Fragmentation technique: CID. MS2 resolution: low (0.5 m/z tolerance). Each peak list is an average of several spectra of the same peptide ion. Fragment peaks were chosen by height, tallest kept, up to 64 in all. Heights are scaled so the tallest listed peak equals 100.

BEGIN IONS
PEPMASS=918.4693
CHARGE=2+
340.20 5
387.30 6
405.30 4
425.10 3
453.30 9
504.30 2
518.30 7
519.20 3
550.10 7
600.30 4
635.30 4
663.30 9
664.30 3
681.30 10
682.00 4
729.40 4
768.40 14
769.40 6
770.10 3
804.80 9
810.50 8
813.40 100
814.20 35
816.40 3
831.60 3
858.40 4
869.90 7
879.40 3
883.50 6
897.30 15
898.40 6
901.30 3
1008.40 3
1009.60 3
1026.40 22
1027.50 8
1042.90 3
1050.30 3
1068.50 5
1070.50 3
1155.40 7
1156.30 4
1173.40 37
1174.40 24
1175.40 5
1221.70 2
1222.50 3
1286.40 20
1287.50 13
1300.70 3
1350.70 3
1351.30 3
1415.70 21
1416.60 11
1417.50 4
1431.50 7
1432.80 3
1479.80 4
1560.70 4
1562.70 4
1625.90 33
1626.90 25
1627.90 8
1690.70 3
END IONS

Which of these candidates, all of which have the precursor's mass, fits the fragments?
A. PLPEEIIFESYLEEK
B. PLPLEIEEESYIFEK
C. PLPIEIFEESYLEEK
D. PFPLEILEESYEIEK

It's C: PLPIEIFEESYLEEK.

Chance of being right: 99%
Labelled peaks: 405.30 [y3], 518.30 [y4], 519.20 [y4 isotope], 550.10 [b5], 635.30 [a6], 663.30 [b6], 681.30 [y5], 768.40 [y6], 769.40 [y6 isotope], 804.80 [y13-H2O++ or y13-NH3++], 810.50 [b7], 813.40 [y13++], 869.90 [y14++], 879.40 [y7-H2O], 897.30 [y7], 898.40 [y7 isotope], 1008.40 [y8-H2O], 1026.40 [y8], 1027.50 [y8 isotope], 1068.50 [b9], 1173.40 [y9], 1174.40 [y9 isotope], 1286.40 [y10], 1287.50 [y10 isotope], 1300.70 [b11-H2O], 1415.70 [y11], 1416.60 [y11 isotope], 1431.50 [b12], 1560.70 [b13], 1625.90 [y13], 1626.90 [y13 isotope]